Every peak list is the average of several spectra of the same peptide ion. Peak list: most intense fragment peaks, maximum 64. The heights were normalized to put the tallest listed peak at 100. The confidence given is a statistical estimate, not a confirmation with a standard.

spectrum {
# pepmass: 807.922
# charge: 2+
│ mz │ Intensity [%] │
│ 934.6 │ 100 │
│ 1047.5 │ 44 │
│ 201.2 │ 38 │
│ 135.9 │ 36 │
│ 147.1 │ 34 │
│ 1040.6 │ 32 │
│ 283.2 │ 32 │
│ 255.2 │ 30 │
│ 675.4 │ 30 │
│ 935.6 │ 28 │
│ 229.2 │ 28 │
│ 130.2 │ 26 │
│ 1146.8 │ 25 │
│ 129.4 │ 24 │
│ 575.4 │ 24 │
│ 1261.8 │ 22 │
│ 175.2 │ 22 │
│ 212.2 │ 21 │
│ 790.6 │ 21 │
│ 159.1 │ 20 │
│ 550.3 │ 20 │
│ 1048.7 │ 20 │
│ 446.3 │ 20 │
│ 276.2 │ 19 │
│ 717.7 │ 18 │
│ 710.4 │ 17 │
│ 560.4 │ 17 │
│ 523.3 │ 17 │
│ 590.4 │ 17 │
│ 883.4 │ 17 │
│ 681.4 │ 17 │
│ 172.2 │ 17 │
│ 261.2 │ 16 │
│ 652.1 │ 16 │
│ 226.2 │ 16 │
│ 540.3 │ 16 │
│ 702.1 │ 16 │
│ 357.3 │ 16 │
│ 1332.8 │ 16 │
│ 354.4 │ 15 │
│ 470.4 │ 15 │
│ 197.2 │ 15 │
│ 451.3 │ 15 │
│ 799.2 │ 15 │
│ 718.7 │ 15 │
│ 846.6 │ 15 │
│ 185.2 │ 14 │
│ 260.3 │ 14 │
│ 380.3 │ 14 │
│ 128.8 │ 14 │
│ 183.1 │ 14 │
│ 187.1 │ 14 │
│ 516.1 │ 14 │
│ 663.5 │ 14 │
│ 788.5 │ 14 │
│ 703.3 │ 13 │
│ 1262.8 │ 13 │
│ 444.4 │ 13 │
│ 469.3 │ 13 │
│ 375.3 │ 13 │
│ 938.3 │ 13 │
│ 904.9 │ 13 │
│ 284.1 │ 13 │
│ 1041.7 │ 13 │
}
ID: GPGAADVLPYVEADLK, 99%
Chemical formula: C73H115N17O24 | Calculated mass: 1613.8301 Da | Stretches of unproven order: G1-G3, P9-V11
Ion assignments: 934.6: y8+, 1047.5: y9+, 135.9: imm Y, 147.1: y1+, 1040.6: b11+, 283.2: b4+, 255.2: a4+, 935.6: y8+ iso1, 130.2: y1-NH3+, 1146.8: y10+, 575.4: y5+, 1261.8: y11+, 212.2: b3+, 550.3: b7-H2O+, 1048.7: y9+ iso1, 446.3: y4+, 681.4: b8+, 540.3: a7+, 357.3: y3-H2O+, 1332.8: y12+, 354.4: b5+, 451.3: b6-H2O+, 799.2: p-H2O++, 260.3: y2+, 1262.8: y11+ iso1, 469.3: b6+, 375.3: y3+, 1041.7: b11+ iso1

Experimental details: The sample is from Zea mays. Fragmentation used: HCD. Fragment m/z values are accurate only to about 0.5.